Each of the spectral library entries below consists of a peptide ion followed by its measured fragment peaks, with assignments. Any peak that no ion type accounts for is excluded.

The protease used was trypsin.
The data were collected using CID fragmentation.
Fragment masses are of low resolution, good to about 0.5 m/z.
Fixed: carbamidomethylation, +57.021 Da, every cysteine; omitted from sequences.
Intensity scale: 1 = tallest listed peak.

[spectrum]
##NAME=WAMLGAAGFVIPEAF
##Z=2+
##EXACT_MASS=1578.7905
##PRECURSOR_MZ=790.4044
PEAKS
463.05; 0.97 "y(4)"
464.01; 0.41 "y(4)+i"
502.03; 0.05 "b(4)"
576.04; 0.30 "y(5)"
577.03; 0.14 "y(5)+i"
675.16; 0.11 "y(6)"
676.19; 0.05 "y(6)+i"
701.17; 0.07 "b(7)"
758.29; 0.06 "b(8)"
879.22; 0.10 "y(8)"
905.23; 0.09 "b(9)"
906.28; 0.06 "b(9)+i"
950.13; 0.14 "y(9)"
951.20; 0.05 "y(9)+i"
1004.19; 0.31 "b(10)"
1005.12; 0.22 "b(10)+i"
1117.28; 1.00 "b(11)"
Match confidence: very strong, 99%